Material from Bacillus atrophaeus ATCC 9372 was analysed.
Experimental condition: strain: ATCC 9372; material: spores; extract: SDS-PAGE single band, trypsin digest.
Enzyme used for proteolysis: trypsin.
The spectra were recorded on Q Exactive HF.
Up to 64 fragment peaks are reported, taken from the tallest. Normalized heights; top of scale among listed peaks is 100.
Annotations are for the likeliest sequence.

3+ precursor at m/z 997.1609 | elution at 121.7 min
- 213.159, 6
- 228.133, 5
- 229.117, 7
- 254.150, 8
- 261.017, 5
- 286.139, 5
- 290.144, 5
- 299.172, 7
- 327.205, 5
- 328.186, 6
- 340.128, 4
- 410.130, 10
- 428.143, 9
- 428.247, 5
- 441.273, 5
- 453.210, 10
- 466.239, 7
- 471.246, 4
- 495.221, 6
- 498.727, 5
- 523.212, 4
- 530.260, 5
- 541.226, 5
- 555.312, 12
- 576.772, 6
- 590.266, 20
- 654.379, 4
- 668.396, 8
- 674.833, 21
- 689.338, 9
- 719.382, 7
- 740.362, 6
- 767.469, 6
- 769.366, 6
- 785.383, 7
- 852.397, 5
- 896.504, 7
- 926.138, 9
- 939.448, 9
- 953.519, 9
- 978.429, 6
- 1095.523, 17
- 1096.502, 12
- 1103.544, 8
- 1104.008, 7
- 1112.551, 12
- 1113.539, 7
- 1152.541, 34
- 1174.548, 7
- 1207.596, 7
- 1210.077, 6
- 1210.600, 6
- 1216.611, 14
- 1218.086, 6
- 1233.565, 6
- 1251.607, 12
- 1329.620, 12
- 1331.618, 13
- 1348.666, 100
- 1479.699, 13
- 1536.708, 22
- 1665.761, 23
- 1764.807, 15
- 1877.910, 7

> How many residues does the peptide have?
The peptide has 29 residues.

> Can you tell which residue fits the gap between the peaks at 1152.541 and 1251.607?
The peaks are 99.066 apart, matching valine (V) with residue mass 99.068.

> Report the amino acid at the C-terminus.
Arginine, i.e. R.

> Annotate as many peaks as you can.
IV internal 213.159, IGG internal 228.133, VE internal 229.117, PVG internal 254.150, VEG internal 286.139, y2 290.144, VEV internal 328.186, b4-H2O 340.128, b5-NH3 428.143, y3 453.210, y8^2 498.727, b6-NH3 541.226, y10^2 576.772, y4 590.266, y12^2 674.833, y5 689.338, y13^2 740.362, b9 785.383, y6 852.397, y8-H2O 978.429, y9 1095.523, b12 1112.551, y10 1152.541, y23-H2O^2 1207.596, y23^2 1216.611, y11 1251.607, y12-NH3 1331.618, y12 1348.666, y13 1479.699, y14 1536.708, y15 1665.761, y16 1764.807, y17 1877.910

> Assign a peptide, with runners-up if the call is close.
1) ANGDSIGGIVEVIVEGMPVGVGSYVHYDR, 0.99

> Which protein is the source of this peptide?
Chorismate synthase (aroC, A0ABM5LY20), residues 211 to 239.